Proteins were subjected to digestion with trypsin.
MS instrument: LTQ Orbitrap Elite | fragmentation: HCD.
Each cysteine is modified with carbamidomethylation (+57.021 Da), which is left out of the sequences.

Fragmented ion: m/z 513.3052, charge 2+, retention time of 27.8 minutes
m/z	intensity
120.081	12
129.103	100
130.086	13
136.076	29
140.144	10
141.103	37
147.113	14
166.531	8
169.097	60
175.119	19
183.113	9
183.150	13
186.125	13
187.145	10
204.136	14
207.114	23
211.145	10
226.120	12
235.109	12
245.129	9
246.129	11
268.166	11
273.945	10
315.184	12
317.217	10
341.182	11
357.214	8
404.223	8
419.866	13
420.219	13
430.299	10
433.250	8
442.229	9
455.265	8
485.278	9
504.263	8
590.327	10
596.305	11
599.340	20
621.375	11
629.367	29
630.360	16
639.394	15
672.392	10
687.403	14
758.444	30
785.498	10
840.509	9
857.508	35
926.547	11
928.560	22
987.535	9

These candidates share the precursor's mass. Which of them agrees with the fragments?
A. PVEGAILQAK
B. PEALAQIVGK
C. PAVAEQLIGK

PAVAEQLIGK, candidate C.

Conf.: confident, 99%
Fragment ions: 129.103 = y1-H2O | 130.086 = y1-NH3 | 141.103 = a2 | 147.113 = y1 | 169.097 = b2 | 186.125 = y2-H2O | 204.136 = y2 | 268.166 = b3 | 317.217 = y3 | 430.299 = y4 | 442.229 = int AEQL | 596.305 = b6 | 687.403 = y6 | 758.444 = y7 | 857.508 = y8